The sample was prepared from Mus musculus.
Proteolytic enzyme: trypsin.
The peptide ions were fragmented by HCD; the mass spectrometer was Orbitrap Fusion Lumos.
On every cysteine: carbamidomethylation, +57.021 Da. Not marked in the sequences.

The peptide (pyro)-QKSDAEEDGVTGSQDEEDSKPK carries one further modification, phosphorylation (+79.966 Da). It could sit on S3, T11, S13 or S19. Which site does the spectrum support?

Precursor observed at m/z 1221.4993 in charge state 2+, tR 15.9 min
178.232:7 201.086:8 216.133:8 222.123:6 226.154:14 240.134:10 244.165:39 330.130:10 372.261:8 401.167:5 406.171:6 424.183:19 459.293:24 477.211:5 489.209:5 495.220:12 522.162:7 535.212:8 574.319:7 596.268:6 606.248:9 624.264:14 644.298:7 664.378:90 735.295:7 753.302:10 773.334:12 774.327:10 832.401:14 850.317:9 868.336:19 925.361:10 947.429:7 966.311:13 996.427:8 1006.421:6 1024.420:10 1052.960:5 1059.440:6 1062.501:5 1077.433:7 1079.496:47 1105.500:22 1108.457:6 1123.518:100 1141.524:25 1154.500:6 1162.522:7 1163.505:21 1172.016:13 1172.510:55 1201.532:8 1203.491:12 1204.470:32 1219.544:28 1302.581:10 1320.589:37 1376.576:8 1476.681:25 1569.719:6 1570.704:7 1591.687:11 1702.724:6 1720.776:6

b8 at 966.311, y12 at 1320.589 and y14 at 1476.681: consistent with S3, not with T11. Fits S3, not S13: y11 at 1219.544, y12 at 1320.589 and y14 at 1476.681. It is S3, and not S19, that fits y11 at 1219.544, y12 at 1320.589 and y14 at 1476.681. It is on S3, making the peptide (pyro)-QKS(ph)DAEEDGVTGSQDEEDSKPK.

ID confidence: 0.99
Fragment ions: y2 = 244.165, y3 = 372.261, y4 = 459.293, y5 = 574.319, y7 = 832.401, y8 = 947.429, y10 = 1162.522, y11 = 1219.544, y12 = 1320.589, y14 = 1476.681, b2 = 240.134, b4 = 522.162, b8 = 966.311, y2-H2O = 226.154, y11-H2O = 1201.532, y12-H2O = 1302.581, y16-H2O = 1702.724, b2-H2O = 222.123, b4-H3PO4 = 424.183, b5-H3PO4 = 495.220, b6-H3PO4 = 624.264, b7-H3PO4 = 753.302, b8-H3PO4 = 868.336, b9-H3PO4 = 925.361, b10-H3PO4 = 1024.420, precursor-H3PO4 2+ = 1172.510, internal AE = 201.086, internal SK = 216.133, internal AEE = 330.130, internal EDGV = 401.167